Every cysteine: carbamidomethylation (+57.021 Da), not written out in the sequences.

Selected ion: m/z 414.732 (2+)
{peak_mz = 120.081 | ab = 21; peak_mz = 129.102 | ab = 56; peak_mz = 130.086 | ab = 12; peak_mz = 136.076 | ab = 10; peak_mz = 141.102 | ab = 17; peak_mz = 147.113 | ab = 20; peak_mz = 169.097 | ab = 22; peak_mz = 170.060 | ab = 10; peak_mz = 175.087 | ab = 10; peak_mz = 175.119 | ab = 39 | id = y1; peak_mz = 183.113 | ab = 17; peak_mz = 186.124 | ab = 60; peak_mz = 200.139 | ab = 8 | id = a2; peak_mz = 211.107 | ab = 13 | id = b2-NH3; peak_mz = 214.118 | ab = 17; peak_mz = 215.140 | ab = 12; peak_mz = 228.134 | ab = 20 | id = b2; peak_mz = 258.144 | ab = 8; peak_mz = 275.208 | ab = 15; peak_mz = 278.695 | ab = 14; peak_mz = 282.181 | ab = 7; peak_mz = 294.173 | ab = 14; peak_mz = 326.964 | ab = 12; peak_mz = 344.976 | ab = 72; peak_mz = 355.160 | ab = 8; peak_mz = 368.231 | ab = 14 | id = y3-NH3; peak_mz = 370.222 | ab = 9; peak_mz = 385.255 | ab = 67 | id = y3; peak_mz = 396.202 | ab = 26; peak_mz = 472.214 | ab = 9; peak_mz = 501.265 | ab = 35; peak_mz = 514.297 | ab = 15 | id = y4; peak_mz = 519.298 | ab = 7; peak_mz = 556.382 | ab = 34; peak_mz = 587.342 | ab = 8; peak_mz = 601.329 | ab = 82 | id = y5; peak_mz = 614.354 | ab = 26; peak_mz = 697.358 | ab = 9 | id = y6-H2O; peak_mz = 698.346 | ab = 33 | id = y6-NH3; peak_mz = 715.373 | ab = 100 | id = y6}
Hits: {"INSEPLR": 0.99}
Mods: none
Molecular formula: C35H61N11O12
Monoisotopic mass: 827.4501 Da
Explained intensity: 40%
Backbone bonds with an ion: 5 of 6
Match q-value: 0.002
Order taken from the database: P5-L6

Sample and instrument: Sample origin: Dicentrarchus labrax. Conditions of this sample: material: blood serum. Enzyme: trypsin. Measurements were performed with Orbitrap Exploris 480 as the instrument.